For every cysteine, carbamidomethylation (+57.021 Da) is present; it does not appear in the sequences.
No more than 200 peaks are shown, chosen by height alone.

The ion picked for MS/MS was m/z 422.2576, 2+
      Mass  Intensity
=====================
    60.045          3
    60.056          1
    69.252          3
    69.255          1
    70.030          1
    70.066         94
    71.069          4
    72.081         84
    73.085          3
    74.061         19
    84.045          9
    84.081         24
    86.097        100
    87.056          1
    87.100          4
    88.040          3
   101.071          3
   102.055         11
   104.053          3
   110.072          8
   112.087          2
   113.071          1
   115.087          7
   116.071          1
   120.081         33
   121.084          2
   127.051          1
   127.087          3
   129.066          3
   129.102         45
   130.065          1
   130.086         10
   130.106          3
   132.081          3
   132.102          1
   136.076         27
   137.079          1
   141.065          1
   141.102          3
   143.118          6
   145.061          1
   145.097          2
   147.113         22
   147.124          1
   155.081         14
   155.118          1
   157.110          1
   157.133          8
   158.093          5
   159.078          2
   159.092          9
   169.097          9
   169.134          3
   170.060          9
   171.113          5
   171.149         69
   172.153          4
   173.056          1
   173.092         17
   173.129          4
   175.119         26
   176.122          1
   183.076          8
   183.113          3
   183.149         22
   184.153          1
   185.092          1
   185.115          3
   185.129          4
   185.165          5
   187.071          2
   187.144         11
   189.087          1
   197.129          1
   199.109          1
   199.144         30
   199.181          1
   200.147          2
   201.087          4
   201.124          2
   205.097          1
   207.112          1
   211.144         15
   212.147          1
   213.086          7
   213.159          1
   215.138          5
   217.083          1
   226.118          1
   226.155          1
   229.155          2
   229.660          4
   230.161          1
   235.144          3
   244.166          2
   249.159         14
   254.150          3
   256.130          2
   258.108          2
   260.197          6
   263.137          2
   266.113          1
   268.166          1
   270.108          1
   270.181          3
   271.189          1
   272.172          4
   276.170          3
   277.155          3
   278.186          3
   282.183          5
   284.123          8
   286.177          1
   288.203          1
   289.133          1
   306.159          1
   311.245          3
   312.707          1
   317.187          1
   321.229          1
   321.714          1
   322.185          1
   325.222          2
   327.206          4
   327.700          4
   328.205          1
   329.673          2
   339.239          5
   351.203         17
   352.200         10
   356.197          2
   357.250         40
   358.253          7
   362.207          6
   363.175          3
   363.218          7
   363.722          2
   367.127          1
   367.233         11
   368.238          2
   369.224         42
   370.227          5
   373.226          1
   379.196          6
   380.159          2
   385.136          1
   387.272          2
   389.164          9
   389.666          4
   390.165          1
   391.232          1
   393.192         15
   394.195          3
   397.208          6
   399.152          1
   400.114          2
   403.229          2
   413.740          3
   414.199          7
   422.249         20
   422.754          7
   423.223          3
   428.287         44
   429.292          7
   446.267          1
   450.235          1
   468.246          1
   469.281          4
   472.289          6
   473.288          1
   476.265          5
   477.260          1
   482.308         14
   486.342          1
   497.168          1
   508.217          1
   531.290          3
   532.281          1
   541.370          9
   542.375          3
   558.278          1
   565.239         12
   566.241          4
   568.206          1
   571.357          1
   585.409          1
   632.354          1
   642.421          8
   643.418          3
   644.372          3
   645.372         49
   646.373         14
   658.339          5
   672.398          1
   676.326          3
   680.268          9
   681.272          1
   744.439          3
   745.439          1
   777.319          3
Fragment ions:
  175.119 y1
  272.172 y2
  369.224 y3
  482.308 y4
  645.372 y5
  744.439 y6
  199.144 b2
  362.207 b3
  157.110 y1-H2O
  158.093 y1-NH3
  352.200 y3-NH3
  171.149 a2
  183.149 IP-CO internal
  211.144 IP internal
  235.144 VY-CO internal
  249.159 YI-CO internal
  263.137 VY internal
  277.155 YI internal
  70.066 imm P
  72.081 imm V
  86.097 imm L/I
  112.087 imm R-NH3
  136.076 imm Y
  71.069 imm P 13C
  73.085 imm V 13C
  87.100 imm L/I 13C
  137.079 imm Y 13C
  172.153 a2 13C
  176.122 y1 13C
  184.153 IP-CO internal 13C
  200.147 b2 13C
  212.147 IP internal 13C
  370.227 y3 13C
  646.373 y5 13C
  745.439 y6 13C
Shortlist:
#1 VVYIPPR | tentative
#2 VVYLPPR | doubtful
Measured neutral mass: 842.501 Da
Apparently also in the isolation window: EATLAPLK, 2+, precursor 421.75. Ions: y1 147.113, b2 201.087, y2 260.197, y3 357.250, y4 428.287, y5 541.370, y6 642.421

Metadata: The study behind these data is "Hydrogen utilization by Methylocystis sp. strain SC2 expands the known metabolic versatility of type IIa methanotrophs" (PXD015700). The sample analysed here came from Methylocystis hydrogenophila. Sample conditions: strain: SC2; material: cells. Digestion was done with trypsin. The instrument was Q Exactive.